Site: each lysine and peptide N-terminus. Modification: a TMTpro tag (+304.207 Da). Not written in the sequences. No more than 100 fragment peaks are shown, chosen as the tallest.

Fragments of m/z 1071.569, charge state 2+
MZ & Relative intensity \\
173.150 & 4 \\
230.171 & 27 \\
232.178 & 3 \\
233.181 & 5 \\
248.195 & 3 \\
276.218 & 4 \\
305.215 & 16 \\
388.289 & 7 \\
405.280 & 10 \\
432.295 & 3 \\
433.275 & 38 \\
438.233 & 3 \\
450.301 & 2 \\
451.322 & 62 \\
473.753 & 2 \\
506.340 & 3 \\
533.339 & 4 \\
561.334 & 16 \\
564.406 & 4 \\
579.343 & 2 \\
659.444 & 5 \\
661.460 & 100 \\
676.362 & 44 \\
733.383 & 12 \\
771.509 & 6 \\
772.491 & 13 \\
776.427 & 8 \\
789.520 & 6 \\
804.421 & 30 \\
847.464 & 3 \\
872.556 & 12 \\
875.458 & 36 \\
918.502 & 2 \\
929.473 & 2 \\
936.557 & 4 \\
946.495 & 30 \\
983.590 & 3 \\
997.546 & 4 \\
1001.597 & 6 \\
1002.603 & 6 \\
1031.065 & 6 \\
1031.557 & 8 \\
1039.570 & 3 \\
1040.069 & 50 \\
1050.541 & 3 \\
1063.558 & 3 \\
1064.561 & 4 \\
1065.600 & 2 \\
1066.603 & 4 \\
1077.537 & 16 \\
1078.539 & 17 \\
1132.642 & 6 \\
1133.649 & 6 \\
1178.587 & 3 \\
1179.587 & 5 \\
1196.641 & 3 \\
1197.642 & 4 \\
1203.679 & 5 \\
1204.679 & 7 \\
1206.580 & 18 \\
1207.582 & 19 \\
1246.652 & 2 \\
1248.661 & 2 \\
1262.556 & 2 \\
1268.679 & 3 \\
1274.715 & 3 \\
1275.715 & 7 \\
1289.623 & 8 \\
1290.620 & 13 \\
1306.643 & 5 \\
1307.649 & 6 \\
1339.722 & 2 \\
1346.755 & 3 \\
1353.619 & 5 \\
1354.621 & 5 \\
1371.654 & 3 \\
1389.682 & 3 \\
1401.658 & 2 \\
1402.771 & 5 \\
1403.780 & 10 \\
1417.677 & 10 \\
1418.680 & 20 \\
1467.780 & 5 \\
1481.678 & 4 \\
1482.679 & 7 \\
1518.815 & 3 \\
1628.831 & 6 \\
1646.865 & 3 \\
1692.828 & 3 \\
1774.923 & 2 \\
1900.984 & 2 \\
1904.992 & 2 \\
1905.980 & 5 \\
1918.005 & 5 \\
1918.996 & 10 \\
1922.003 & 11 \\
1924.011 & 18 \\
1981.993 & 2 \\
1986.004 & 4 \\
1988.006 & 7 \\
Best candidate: QQDGAAAMEM(ox)QPLK (confidence 0.99)
Mods: oxidation on M10; Chemical formula: C78[13C]14H154N20[15N]4O29S2; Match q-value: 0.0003; Protein: Plasma membrane calcium-transporting ATPase 2 (Atp2b2, Q9R0K7); Position in protein: 305-318; Stretches of unproven order: none
Peak identities:
mz,ion
305.22,intact tag
405.28,a1+
433.28,b1+
451.32,y1+
533.34,a2+
561.33,b2+
564.41,y2+
661.46,y3+
676.36,b3+
733.38,b4+
771.51,y4-H2O+
772.49,y4-NH3+
776.43,a5+
789.52,y4+
804.42,b5+
847.46,a6+
872.56,y5-CH4SO+
875.46,b6+
918.50,a7+
929.47,b7-NH3+
936.56,y5+
946.50,b7+
1001.60,y6-CH4SO+
1002.60,y6-CH4SO+ M+1
1039.57,precursor-CH4SO++
1065.60,y6+
1077.54,b8+
1078.54,b8+ M+1
1132.64,y7-CH4SO+
1133.65,y7-CH4SO+ M+1
1178.59,a9+
1179.59,a9+ M+1
1196.64,y7+
1197.64,y7+ M+1
1203.68,y8-CH4SO+
1204.68,y8-CH4SO+ M+1
1206.58,b9+
1207.58,b9+ M+1
1274.72,y9-CH4SO+
1289.62,b10-CH4SO+
1290.62,b10-CH4SO+ M+1
1353.62,b10+
1354.62,b10+ M+1
1402.77,y11-CH4SO+
1417.68,b11-CH4SO+
1481.68,b11+
1692.83,y13-NH3+

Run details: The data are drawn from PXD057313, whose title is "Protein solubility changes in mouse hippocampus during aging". Taxon: Mus musculus. Sample details: run type: fraction series; material: hippocampus; fraction: 40. Enzyme: trypsin. The mass spectrometer used was Orbitrap Exploris 480, with HCD as the fragmentation method.